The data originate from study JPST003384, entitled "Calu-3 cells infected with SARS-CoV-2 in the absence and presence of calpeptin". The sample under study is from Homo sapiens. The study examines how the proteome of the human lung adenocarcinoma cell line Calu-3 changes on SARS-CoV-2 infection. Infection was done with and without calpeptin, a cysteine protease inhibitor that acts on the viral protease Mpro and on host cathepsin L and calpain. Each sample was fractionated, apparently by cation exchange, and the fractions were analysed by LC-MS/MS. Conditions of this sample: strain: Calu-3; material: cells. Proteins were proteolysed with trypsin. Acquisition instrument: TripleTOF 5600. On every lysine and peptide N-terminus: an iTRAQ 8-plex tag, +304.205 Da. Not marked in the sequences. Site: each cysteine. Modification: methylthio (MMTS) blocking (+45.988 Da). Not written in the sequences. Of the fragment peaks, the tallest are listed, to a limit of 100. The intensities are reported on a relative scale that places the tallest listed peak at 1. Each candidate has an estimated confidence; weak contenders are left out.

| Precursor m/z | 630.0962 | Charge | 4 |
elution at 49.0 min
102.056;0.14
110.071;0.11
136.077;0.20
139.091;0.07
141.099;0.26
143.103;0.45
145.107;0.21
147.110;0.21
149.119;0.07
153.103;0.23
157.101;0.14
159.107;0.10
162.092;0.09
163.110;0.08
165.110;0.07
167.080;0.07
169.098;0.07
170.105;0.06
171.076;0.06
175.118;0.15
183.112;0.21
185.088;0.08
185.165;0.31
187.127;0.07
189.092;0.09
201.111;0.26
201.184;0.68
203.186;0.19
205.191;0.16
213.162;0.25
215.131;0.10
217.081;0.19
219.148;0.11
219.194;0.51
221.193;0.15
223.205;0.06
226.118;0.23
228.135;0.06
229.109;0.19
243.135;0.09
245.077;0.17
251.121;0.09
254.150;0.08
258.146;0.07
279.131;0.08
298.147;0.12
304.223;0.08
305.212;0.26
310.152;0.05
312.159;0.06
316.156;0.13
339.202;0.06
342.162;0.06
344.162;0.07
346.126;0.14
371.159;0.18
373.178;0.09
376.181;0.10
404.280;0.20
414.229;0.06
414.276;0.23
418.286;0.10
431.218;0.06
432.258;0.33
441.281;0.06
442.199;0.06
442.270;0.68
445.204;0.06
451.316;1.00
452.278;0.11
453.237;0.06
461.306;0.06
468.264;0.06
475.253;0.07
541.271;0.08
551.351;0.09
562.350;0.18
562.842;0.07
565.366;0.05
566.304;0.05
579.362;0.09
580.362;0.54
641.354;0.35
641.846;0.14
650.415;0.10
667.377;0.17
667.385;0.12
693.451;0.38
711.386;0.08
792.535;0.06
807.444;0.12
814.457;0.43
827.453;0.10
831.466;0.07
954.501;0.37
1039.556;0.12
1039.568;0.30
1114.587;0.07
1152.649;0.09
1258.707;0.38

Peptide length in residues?
Number of residues: 17.

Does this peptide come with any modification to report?
Nope.

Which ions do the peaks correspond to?
- 451.316: y1
- 580.362: y2
- 693.451: y3
- 442.270: b1
- 667.385: b3
- 814.457: b4
- 1039.568: b7
- 1152.649: b8
- 641.354: b9^2
- 562.350: y2-18
- 452.278: y5-18^2
- 414.276: a1
- 226.118: int. PAG
- 339.202: int. PAGL
- 346.126: int. TDE
- 102.056: Imm-E
- 110.071: Imm-H
- 305.212: whole tag

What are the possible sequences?
HPQFPAGLEVTDEVLEK
Certainty: highly likely

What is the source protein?
Huntingtin-interacting protein 1-related protein (HIP1R, O75146), residues 147 to 163.